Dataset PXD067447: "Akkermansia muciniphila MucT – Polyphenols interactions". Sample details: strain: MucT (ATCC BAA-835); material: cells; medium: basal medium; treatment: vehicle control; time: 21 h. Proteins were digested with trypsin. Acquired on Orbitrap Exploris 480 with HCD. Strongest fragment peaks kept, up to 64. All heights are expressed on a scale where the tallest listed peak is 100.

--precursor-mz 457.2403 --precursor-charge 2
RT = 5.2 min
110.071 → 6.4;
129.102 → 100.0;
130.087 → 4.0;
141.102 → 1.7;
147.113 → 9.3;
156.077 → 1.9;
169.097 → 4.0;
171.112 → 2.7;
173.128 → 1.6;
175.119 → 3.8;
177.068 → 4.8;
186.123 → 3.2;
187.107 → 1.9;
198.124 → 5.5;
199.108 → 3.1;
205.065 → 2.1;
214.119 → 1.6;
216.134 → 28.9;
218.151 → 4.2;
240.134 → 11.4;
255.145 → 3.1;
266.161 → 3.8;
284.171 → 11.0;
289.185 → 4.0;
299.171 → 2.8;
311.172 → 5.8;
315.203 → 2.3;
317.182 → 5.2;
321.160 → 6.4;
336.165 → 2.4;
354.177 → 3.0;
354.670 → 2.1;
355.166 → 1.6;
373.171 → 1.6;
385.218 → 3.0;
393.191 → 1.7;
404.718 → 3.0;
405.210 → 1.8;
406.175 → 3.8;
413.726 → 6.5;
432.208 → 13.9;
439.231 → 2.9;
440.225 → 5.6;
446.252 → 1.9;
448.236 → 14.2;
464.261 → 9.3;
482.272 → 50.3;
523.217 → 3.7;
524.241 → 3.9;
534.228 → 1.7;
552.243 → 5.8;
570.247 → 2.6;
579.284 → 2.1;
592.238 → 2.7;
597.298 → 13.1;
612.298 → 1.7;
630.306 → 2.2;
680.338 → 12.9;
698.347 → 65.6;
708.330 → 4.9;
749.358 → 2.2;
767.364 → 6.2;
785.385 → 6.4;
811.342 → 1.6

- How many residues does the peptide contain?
  8 residues in total.

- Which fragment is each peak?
  y1 147.11
y2 284.17
y3 385.22
y4 482.27
y5 597.30
y6 698.35
y7++ 413.73
b2 216.13
b3 317.18
b4 432.21
b6 630.31
b7 767.36
y1-H2O 129.10
y1-NH3 130.09
y2-H2O 266.16
y4-H2O 464.26
y5-H2O 579.28
y6-H2O 680.34
y7-H2O++ 404.72
y7-NH3++ 405.21
b2-H2O 198.12
b2-NH3 199.11
b3-H2O 299.17
b6-H2O 612.30
b7-H2O 749.36
a3 289.19
precursor-H2O++ 448.24
int(PTH) 336.17
immonium H 110.07

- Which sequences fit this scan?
  SKTDPTHK
Estimated probability: 99%

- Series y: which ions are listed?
  y1, y2, y3, y4, y5, y6 and y7.

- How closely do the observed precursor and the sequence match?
  The theoretical value, m/z 457.2405, yields a relative error of -0.5 ppm.

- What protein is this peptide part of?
  Pyruvate flavodoxin/ferredoxin oxidoreductase domain protein (Amuc_0799, B2UQ98), residues 772 to 779.

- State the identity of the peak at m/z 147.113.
  Assignment for m/z 147.113: y1, i.e. the last residue (K), charge 1+.